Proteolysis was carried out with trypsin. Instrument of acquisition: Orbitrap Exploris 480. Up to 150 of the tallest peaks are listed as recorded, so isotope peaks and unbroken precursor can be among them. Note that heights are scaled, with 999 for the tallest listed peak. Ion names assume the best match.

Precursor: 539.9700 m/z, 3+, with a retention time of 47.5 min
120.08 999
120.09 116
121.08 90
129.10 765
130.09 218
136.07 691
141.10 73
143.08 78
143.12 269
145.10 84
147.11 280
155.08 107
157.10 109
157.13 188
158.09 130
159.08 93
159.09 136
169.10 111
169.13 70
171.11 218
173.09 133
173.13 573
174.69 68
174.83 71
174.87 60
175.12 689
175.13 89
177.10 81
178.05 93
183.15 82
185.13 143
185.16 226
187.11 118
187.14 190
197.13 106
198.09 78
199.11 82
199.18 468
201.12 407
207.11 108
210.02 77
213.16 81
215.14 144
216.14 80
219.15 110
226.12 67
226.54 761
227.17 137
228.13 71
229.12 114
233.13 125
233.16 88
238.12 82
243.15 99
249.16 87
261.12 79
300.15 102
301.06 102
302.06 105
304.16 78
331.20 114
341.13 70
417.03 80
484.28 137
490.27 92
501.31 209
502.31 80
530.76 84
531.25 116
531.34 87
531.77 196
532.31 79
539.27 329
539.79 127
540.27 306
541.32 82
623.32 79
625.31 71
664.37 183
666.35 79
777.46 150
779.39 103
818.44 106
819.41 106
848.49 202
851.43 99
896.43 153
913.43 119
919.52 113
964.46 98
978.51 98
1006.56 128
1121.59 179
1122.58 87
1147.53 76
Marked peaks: y1+ +R 175.12, y4+ +PTK 501.31, y5+ +Y 664.37, y6+ +L 777.46, y7+ +A 848.49, y9+ +SA 1006.56, y10+ +D 1121.59, b2+ +IL 227.17, y1-NH3+ 158.09, a2+ 199.18, int(LGG) 228.13, imm Y 136.07
Proposed peptide: ILGGGVDSAALYPTKR [99%]
Molecular formula: C72H120N20O22
Calculated monoisotopic mass: 1616.8886 Da
Precursor error: -0.3 ppm
Intensity explained: 21%
Observed mass: 1616.888 Da
Residues the ladder does not order: G3-V6, S8-A9, P13-K15